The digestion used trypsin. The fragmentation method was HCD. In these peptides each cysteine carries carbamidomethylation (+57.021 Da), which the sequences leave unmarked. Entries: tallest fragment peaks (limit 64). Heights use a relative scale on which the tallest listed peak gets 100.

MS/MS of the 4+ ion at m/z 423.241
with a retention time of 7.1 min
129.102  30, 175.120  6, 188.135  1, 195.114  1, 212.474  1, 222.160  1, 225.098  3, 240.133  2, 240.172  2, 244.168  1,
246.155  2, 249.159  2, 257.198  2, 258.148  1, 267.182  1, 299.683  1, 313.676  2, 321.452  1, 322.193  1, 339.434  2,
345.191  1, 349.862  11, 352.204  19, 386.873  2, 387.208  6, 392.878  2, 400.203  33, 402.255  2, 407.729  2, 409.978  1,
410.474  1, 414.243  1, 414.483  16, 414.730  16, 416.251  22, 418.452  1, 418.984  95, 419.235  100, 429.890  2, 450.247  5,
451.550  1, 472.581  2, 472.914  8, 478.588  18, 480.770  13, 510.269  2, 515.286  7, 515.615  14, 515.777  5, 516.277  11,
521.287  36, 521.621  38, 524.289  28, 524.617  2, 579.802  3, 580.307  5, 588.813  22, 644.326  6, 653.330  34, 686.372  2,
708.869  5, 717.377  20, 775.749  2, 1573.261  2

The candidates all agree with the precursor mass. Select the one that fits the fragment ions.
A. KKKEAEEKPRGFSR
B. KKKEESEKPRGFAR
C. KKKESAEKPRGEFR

The peptide is KKKEESEKPRGFAR (B). Matches among the b and y ions: 9 for A, 18 for B and 10 for C.

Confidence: firm
Fragment ions: b2^2+ at 129.102, y1 at 175.120, b2-NH3 at 240.172, y2 at 246.155, b4-NH3^2+ at 249.159, b2 at 257.198, b5-NH3^2+ at 313.676, b5^2+ at 322.193, y9^3+ at 349.862, y6^2+ at 352.204, y10^3+ at 392.878, b10^3+ at 414.243, y7^2+ at 416.251, p-NH3^4+ at 418.984, p-NH3^4+ M+1 at 419.235, y4 at 450.247, y12^3+ at 478.588, y8^2+ at 480.770, y9-H2O^2+ at 515.286, y9-NH3^2+ at 515.777, y13^3+ at 521.287, y13^3+ M+1 at 521.621, y9^2+ at 524.289, y10-H2O^2+ at 579.802, y10^2+ at 588.813, y11-H2O^2+ at 644.326, y11^2+ at 653.330, y6-NH3 at 686.372, y12-NH3^2+ at 708.869, y12^2+ at 717.377